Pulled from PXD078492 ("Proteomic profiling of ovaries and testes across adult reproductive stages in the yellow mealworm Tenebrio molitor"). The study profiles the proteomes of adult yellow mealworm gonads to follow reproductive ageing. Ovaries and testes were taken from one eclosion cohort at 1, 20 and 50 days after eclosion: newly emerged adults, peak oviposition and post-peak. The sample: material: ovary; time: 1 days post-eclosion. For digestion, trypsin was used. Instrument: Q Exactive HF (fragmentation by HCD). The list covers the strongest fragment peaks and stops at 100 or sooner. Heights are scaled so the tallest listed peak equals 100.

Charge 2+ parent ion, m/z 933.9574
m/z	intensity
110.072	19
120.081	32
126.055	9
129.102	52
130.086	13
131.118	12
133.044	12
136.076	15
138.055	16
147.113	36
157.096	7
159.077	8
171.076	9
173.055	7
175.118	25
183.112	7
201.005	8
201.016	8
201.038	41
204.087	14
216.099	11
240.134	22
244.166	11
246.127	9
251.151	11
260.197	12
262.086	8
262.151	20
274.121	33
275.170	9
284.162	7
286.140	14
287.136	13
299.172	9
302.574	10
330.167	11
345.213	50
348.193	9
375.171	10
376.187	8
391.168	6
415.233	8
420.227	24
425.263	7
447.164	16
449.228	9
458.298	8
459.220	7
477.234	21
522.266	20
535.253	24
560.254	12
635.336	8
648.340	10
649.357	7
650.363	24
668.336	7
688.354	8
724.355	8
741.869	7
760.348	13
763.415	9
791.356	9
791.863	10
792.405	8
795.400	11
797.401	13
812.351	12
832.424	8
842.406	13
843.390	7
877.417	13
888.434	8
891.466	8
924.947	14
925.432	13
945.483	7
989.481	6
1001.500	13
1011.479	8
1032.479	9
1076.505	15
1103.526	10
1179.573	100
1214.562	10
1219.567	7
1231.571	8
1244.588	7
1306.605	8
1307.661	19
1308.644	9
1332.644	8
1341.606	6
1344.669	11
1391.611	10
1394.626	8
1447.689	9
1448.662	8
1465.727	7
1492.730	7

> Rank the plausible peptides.
IC[+57.0215]TGQKPASEFIDC[+57.0215]IK
Match confidence: 99%

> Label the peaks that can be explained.
ion	m/z
y10	1179.573
y1-H2O	129.102
y1	147.113
b2	274.121
F immonium	120.081
y3	420.227
y4	535.253
internal SEFI	477.234
y11	1307.661
internal C[+57.0215]TGQ	447.164
precursor-H2O²⁺	924.947
internal TGQ	287.136
y1-NH3	130.086
y15²⁺	877.417
precursor-NH3²⁺	925.432
y14²⁺	797.401
C(cam) immonium	133.044
y2	260.197
b5	560.254
y6	795.400
b3	375.171
y5	648.340
a2	246.127
b13	1447.689
internal TGQK	415.233
internal FID	376.187
b12	1332.644
b13²⁺	724.355
b6	688.354
y8	1011.479
y13	1492.730
b11	1219.567
Likely interfering peptide: LSLC[+57.0215]GEESFGTGSDHIR [z=2] - y1 175.118, y3 425.263, y8 842.406, y9 989.481, y10 1076.505, y13 1391.611